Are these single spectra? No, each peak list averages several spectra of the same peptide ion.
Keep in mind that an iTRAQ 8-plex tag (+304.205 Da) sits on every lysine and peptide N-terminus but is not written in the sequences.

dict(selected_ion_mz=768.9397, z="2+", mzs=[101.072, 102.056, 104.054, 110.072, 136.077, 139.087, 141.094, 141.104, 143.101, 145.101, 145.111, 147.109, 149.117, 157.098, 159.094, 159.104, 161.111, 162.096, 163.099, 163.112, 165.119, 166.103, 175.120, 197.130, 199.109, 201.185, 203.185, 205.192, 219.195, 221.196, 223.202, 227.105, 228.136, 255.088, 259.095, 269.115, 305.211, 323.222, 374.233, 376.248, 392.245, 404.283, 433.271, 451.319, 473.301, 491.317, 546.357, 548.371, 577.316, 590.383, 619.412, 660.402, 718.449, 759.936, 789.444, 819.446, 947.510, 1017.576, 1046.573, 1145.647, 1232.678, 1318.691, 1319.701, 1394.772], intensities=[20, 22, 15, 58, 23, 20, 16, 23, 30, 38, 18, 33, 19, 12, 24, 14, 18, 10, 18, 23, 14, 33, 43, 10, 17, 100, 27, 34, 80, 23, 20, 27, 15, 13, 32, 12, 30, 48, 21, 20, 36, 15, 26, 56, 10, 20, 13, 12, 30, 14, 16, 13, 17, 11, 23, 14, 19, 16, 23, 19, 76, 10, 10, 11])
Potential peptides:
  SVVQIEGMLTR	0.99
Chemical formula: C59[13C]7H117N18[15N]O20S
Calculated monoisotopic mass: 1535.8648 Da
Intensity explained: 23%
Peaks accounted for:
101.072  immonium Q
102.056  immonium E
104.054  immonium M
175.120  y1
305.211  cleaved tag
392.245  b1
473.301  b2-18
491.317  b2
577.316  y5
590.383  b3
718.449  b4
759.936  precursor-18(2+)
819.446  y7
947.510  y8
1017.576  b7
1046.573  y9
1145.647  y10

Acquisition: Sample from Escherichia coli. The peptide ions were fragmented by HCD.